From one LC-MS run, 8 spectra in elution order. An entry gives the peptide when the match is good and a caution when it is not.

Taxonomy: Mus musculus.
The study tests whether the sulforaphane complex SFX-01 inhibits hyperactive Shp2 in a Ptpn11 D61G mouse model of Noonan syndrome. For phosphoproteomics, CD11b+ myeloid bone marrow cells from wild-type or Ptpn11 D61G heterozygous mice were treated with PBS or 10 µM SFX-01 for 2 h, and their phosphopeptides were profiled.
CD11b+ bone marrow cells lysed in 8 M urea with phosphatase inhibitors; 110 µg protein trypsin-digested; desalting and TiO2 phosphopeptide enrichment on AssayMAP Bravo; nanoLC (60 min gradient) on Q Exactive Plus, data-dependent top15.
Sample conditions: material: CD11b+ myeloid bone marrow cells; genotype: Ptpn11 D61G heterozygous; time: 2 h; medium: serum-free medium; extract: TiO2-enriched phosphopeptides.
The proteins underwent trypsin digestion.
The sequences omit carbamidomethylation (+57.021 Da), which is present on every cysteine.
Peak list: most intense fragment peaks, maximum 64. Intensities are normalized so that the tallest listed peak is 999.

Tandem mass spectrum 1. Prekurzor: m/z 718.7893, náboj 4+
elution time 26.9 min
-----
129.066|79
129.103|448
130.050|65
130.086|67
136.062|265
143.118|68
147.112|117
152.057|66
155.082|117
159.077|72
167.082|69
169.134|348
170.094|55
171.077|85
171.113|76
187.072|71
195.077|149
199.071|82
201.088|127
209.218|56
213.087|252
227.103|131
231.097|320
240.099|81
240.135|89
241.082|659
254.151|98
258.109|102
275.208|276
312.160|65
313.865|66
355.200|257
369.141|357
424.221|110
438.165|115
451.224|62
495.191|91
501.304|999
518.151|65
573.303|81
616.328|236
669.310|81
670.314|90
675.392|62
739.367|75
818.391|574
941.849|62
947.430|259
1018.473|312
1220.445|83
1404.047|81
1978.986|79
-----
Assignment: EEQSGPVDEKGNDS(+79.97)DGEAESDDPEKK selected as M+1
Estimated confidence: 75%
Other contenders: EEQS(+79.97)GPVDEKGNDSDGEAESDDPEKK selected as M+1 (confidence 15%)
Positional isomers that this scan does not fully resolve.
Peak labels under the best match: y4 501.30; b2-H2O 241.08; y7 818.39; y1-H2O 129.10; b3-H2O 369.14; a2 231.10; y9 1018.47; y2 275.21; y8 947.43; int(PEK) 355.20; int(DP) 213.09; y5 616.33; int(PE) 227.10; int(EA) 201.09; y1 147.11; int(GP) 155.08; int(EQ) 258.11; int(GPV) 254.15; int(EQ-H2O) 240.10; int(GE-CO) 159.08; int(GE) 187.07; y1-NH3 130.09

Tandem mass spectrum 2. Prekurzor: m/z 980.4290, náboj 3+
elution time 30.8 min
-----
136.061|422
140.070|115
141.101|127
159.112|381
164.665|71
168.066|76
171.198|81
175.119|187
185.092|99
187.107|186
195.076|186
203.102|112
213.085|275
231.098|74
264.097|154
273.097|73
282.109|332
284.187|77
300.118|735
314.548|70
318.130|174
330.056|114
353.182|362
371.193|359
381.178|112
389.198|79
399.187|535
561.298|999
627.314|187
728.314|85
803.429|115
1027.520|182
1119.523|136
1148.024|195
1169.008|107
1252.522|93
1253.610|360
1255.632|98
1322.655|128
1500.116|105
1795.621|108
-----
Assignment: ETSVEGPGGSSELSSNS(+79.97)PESHNKPTTSR selected as M+1
Estimated confidence: 70%
Other contenders: ETSVEGPGGSSELS(+79.97)SNSPESHNKPTTSR selected as M+1 (confidence 5%); ETSVEGPGGSSELSS(+79.97)NSPESHNKPTTSR selected as M+1 (confidence 5%)
Positional isomers that this scan does not fully resolve.
Peak labels under the best match: y5 561.30; b3-H2O 300.12; b4-H2O 399.19; int(SV-CO) 159.11; y11 1253.61; b2-H2O 213.09; y23-H3PO4²⁺ 1148.02; y1 175.12; y11²⁺ 627.31; int(SV) 187.11; y9 1027.52; b3 318.13; y22-H3PO4²⁺ 1119.52; y12-H3PO4 1322.66; y7 803.43; a2 203.10; y24-H2O²⁺ 1252.52; b2 231.10

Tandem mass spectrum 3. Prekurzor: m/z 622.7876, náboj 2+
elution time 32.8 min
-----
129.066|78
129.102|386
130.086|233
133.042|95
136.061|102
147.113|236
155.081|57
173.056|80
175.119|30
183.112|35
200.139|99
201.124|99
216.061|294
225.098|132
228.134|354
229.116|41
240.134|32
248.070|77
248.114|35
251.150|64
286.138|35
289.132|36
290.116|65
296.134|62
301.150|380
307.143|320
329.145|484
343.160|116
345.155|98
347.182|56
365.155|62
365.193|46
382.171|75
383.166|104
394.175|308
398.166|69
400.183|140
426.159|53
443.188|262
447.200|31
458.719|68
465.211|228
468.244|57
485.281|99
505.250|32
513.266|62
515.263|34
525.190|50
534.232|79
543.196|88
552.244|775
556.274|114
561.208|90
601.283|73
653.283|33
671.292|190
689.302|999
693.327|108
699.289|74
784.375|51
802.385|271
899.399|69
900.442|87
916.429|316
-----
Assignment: (+43.01)-GDLNIHSASCK
Estimated confidence: 90%
Other contenders: none
Peak labels: y6 689.30; y5 552.24; b3 329.15; y1-H2O 129.10; a3 301.15; int(LN) 228.13; y2 307.14; y8 916.43; y3 394.18; b2 216.06; y7 802.39; b4 443.19; y1 147.11; y1-NH3 130.09; y4 465.21; y6-H2O 671.29; int(HS) 225.10; int(DLN) 343.16; b5 556.27; b6 693.33; int(HSAS) 383.17; int(DL-CO) 201.12; int(LN-CO) 200.14; y6²⁺ 345.16; C(cam) immonium 133.04; y5-H2O 534.23; int(SC) 248.07; b7-NH3²⁺ 382.17; y8-NH3 899.40; y8²⁺ 458.72; y2-NH3 290.12; int(IH) 251.15; int(HSA) 296.13; b4-NH3 426.16; y7-H2O 784.38; int(NIH) 365.19; int(DL) 229.12; y2-H2O 289.13; y9²⁺ 515.26; y4-H2O 447.20

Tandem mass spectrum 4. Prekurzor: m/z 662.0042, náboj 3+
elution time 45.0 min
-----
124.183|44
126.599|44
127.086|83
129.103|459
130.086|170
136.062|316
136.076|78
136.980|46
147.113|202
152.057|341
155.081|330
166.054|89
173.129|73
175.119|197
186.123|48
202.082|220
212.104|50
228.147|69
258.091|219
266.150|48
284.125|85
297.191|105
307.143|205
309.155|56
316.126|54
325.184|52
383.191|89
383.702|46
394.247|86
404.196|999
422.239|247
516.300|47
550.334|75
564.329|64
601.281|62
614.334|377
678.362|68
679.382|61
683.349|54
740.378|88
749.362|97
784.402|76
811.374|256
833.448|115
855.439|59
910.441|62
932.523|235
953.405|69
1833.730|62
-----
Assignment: PGPGIKPGEVVATS(+79.97)PLPCK
Estimated confidence: 95%
Other contenders: none
Peak labels: y3 404.20; y1-H2O 129.10; y5 614.33; b2 155.08; b5 422.24; b10 932.52; int(PC) 258.09; y2 307.14; y1 147.11; y1-NH3 130.09; b9 833.45; int(PGEV) 383.19; a5 394.25; int(PGE) 284.13; a2 127.09; y7-H3PO4 784.40; b6 550.33; b18-H2O²⁺ 910.44; y8-H3PO4 855.44; b4 309.16; y6-H3PO4 683.35; int(GPGI) 325.18; int(GPG) 212.10; b11²⁺ 516.30

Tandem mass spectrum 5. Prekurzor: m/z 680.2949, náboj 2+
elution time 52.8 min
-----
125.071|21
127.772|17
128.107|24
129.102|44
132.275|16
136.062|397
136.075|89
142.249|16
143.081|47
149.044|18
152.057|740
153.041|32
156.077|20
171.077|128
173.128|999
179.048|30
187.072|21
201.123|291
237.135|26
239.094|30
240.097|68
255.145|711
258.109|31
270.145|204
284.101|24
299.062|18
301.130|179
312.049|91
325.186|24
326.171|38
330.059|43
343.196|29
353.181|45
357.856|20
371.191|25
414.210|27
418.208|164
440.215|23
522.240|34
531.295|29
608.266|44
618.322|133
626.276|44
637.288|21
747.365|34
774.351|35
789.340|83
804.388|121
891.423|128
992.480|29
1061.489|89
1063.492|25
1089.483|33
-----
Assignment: SLS(+79.97)TSGESLYHV
Estimated confidence: 98%
Other contenders: none
Peak labels: a2 173.13; y2 255.15; b2 201.12; b3-H3PO4 270.15; int(YH) 301.13; y3 418.21; y5 618.32; y8 891.42; y7 804.39; Y immonium 136.08; y10-H3PO4 1061.49; y6 747.37; y4 531.30; y9 992.48; y2-H2O 237.14; b4-H3PO4 371.19; int(GE) 187.07

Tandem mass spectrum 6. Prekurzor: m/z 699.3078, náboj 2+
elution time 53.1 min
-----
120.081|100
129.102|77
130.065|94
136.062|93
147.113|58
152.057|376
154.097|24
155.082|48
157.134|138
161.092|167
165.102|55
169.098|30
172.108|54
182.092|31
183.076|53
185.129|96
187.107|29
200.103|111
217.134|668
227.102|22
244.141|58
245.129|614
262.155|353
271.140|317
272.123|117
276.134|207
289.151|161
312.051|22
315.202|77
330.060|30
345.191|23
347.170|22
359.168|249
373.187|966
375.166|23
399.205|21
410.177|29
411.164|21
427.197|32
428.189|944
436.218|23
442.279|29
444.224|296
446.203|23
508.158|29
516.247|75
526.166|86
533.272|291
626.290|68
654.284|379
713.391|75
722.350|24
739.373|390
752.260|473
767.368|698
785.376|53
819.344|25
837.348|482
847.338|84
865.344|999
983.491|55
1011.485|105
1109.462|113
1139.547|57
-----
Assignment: RSDS(+79.97)PEIPFQAA
Estimated confidence: 99%
Other contenders: none
Peak labels: b7 865.34; int(PFQ) 373.19; b4-H3PO4 428.19; b7-H3PO4 767.37; int(PF-CO) 217.13; int(PF) 245.13; a7 837.35; b6 752.26; b6-H3PO4 654.28; y3-H2O 271.14; int(PFQA) 444.22; y5 533.27; b3 359.17; int(FQ) 276.13; y2 161.09; y3 289.15; y3-NH3 272.12; b9 1109.46; int(QA) 200.10; b9-H3PO4 1011.49; F immonium 120.08; b4 526.17; b7-H2O 847.34; y5-NH3 516.25; b2 244.14; b10-H3PO4 1139.55; int(QA-CO) 172.11; b4-H2O 508.16; y4 436.22; int(FQA) 347.17; int(PE) 227.10

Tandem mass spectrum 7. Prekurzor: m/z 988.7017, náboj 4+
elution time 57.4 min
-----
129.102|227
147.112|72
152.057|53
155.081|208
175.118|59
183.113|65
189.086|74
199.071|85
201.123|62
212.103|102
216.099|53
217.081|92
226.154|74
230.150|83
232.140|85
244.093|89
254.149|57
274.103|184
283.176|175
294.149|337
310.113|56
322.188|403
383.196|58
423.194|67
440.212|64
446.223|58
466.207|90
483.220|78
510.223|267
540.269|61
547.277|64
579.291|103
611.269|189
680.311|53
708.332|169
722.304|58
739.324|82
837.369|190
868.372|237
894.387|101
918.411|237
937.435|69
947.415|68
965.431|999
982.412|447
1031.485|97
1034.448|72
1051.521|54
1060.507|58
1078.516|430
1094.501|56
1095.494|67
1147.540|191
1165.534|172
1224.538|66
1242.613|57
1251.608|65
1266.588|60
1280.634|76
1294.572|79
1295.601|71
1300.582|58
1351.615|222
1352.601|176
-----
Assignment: GVGDHLEEGALSEGPGVELLRVDS(+79.97)TEEINEQTSEM(+15.99)K selected as M+1
Estimated confidence: 70%
Other contenders: GVGDHLEEGALSEGPGVELLRVDST(+79.97)EEINEQTSEM(+15.99)K selected as M+1 (confidence 25%)
Positional isomers that this scan does not fully resolve.
Peak labels under the best match: b10 965.43; y8 982.41; b11 1078.52; y2 294.15; y4 510.22; y7 868.37; y8-CH4SO 918.41; a2 129.10; b14 1351.62; int(GP) 155.08; b12-H2O 1147.54; b8 837.37; y5 611.27; int(SEG) 274.10; b12 1165.53; b7 708.33; b6 579.29; y3²⁺ 212.10; b9 894.39; int(SE) 217.08; b5 466.21; int(NE) 244.09; int(SE-H2O) 199.07; y2-CH4SO 230.15; y6 739.32; b13 1294.57; b10²⁺ 483.22; int(TS) 189.09; y1 147.11; a10 937.44; b10-H2O 947.42; y3 423.19; y9 1095.49; y10 1224.54; int(LS-H2O) 183.11; y22-H3PO4²⁺ 1251.61; int(LS) 201.12; a13 1266.59; y6-NH3 722.30; y22²⁺ 1300.58; y4-CH4SO 446.22; b11-H2O 1060.51; int(PGV) 254.15; int(GDH) 310.11; int(NE-CO) 216.10

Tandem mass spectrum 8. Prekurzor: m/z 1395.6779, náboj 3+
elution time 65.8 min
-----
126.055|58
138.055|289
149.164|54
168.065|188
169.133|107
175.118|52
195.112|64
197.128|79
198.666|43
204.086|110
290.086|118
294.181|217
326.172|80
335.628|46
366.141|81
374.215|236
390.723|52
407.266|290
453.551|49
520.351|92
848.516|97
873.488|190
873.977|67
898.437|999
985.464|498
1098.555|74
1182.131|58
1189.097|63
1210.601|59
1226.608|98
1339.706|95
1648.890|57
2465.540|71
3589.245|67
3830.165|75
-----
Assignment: EASS(+79.97)PPTHIQLQEEMEPVEGPAPPVLIQLSPPNTDAGAR selected as M+2
Estimated confidence: 45%
Other contenders: EAS(+79.97)SPPTHIQLQEEMEPVEGPAPPVLIQLSPPNTDAGAR selected as M+2 (confidence 10%)
Positional isomers that this scan does not fully resolve.
Peak labels under the best match: y9 898.44; y10 985.46; int(PPVL) 407.27; y4 374.22; int(PPV) 294.18; y17²⁺ 873.49; int(PV-CO) 169.13; y12 1226.61; y13 1339.71; int(PPVLI) 520.35; int(EPV) 326.17; int(PV) 197.13; y11 1098.56; int(PP) 195.11; y16 1648.89; y1 175.12